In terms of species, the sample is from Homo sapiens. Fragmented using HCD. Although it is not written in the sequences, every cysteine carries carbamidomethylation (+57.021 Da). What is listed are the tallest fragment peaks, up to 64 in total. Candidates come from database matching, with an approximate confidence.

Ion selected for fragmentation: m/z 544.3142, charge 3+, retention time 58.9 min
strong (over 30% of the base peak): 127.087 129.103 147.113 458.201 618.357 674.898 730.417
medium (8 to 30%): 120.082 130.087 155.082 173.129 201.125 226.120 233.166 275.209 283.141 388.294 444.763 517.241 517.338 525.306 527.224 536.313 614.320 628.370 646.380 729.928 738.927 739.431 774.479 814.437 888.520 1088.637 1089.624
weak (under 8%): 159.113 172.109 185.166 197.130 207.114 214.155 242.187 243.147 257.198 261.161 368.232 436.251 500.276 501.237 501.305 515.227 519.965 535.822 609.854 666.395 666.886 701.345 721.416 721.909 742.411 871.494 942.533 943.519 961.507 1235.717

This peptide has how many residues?
14 residues.

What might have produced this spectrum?
  GPQLFSLNKEELKK - 99%

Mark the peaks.
120.082 (immonium F) | 127.087 (a2) | 129.103 (y1-18) | 130.087 (y1-17) | 147.113 (y1) | 155.082 (b2) | 173.129 (int. SL-28) | 201.125 (int. SL) | 226.120 (int. PQ) | 233.166 (int. LF-28) | 242.187 (int. LK) | 243.147 (int. NK) | 257.198 (y2-18) | 261.161 (int. LF) | 275.209 (y2) | 283.141 (b3) | 388.294 (y3) | 436.251 (y7-17^2) | 444.763 (y7^2) | 500.276 (int. KEEL) | 501.305 (y8^2) | 517.338 (y4) | 525.306 (y13^3) | 535.822 (y9-18^2) | 536.313 (y9-17^2) | 618.357 (y10^2) | 628.370 (y5-18) | 646.380 (y5) | 674.898 (y11^2) | 729.928 (y12-18^2) | 730.417 (y12-17^2) | 738.927 (y12^2) | 739.431 (y12^2 isotope) | 774.479 (y6) | 871.494 (y7-17) | 888.520 (y7) | 1088.637 (y9)